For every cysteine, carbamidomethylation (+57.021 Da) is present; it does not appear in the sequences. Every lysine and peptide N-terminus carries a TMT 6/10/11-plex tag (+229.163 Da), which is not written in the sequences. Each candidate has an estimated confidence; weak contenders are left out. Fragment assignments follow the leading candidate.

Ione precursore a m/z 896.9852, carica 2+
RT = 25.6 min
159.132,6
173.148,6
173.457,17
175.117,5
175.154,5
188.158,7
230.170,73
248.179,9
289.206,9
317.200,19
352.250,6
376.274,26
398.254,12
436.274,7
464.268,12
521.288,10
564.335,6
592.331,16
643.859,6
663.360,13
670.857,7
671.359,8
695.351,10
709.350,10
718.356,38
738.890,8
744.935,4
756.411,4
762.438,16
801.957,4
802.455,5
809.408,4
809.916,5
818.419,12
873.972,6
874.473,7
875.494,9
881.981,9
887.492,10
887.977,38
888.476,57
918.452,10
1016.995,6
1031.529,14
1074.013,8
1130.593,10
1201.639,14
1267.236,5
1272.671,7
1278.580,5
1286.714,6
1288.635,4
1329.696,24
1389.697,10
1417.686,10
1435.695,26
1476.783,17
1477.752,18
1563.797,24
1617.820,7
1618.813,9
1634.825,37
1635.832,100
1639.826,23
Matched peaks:
- 230.170: tag ion
- 289.206: a(1)
- 317.200: b(1)
- 376.274: y(1)
- 436.274: a(2)
- 464.268: b(2)
- 521.288: b(3)
- 564.335: a(4)
- 592.331: b(4)
- 663.360: b(5)
- 738.890: y(11)^2+
- 762.438: b(6)
- 887.977: prec-18^2+
- 888.476: prec-17^2+
- 918.452: y(5)
- 1031.529: y(6)
- 1130.593: y(7)
- 1201.639: y(8)
- 1272.671: y(9)
- 1329.696: y(10)
- 1389.697: a(11)
- 1417.686: b(11)
- 1476.783: y(11)
Proposed sequence: SFGAAVIYNNEK and a sodium ion in place of a proton (+21.982 Da), position not fixed by the fragments - probable
Precursor neutral mass: 1791.956 Da

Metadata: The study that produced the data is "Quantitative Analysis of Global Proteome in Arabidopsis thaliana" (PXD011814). The specimen is from Arabidopsis thaliana. Recorded for this sample: material: seedling. The digestion used trypsin. Recorded with HCD fragmentation (instrument: Q Exactive).